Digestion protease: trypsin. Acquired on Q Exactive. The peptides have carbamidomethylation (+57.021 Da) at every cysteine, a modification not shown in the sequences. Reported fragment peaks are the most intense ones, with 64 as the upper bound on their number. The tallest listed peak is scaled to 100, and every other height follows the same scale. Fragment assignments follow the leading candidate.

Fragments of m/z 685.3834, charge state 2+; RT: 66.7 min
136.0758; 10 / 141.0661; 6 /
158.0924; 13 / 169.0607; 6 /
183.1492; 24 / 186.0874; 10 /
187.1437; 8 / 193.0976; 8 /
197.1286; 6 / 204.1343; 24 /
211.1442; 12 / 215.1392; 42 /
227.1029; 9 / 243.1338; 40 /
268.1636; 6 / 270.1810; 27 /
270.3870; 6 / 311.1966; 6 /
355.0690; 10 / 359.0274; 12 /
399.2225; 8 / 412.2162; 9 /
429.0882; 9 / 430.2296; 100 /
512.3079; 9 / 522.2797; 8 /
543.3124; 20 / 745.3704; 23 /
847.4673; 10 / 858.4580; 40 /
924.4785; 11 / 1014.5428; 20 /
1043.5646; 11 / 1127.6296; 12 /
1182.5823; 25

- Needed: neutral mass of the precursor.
  A neutral mass of 1368.752 Da follows from (m/z − 1.00728) × 2.

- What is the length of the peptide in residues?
  Residue count: 12.

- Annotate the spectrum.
  y2 +GK at 204.1343, y4 +PE at 430.2296, y5 +I at 543.3124, y7 +SD at 745.3704, y8 +L at 858.4580, y9 +K(fo) at 1014.5428, y10 +I at 1127.6296, b2 +IE at 243.1338, b4 +IK(fo) at 512.3079, y4-H2O at 412.2162, a2 at 215.1392, int(IP-CO) at 183.1492, int(IP) at 211.1442, int(PE) at 227.1029, int(IK(fo)) at 270.1810, int(EIK(fo)) at 399.2225

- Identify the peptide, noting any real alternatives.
  IEIK(fo)LSDIPEGK [90%]

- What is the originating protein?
  Cytochrome b-c1 complex subunit Rieske, mitochondrial (Uqcrfs1, Q9CR68), residues 152 to 163.

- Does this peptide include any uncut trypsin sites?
  No missed sites.